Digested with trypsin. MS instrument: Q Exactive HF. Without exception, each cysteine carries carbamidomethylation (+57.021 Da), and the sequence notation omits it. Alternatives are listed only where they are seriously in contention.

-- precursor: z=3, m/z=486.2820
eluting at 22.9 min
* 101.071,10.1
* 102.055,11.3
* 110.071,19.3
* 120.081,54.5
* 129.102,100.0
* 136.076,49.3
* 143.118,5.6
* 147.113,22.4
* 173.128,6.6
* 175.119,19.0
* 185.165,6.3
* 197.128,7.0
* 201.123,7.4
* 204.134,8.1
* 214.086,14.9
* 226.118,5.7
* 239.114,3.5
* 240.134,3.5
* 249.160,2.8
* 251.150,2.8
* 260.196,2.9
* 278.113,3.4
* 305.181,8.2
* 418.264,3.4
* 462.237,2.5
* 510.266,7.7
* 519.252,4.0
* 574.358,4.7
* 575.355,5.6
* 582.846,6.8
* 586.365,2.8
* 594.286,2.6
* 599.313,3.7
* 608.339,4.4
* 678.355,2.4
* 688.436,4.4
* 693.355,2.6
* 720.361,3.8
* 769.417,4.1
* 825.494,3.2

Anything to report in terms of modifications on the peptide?
None to report.

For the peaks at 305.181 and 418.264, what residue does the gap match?
The peaks are 113.083 apart, matching leucine or isoleucine (L/I) with residue mass 113.084.

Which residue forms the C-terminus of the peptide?
Residue: lysine (K).

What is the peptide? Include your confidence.
KLTHQFQGVLTGK
Match confidence: 99%

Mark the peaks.
* 101.071 = immonium Q
* 110.071 = immonium H
* 120.081 = immonium F
* 129.102 = y1-H2O
* 147.113 = y1
* 201.123 = y4-NH3^2
* 204.134 = y2
* 305.181 = y3
* 418.264 = y4
* 462.237 = b8-NH3^2
* 574.358 = y6

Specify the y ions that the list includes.
y1, y2, y3, y4 and y6.

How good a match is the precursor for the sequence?
The theoretical m/z is 486.2805, which gives an error of +3.0 ppm.

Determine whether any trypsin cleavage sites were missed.
The count is 1, after K1.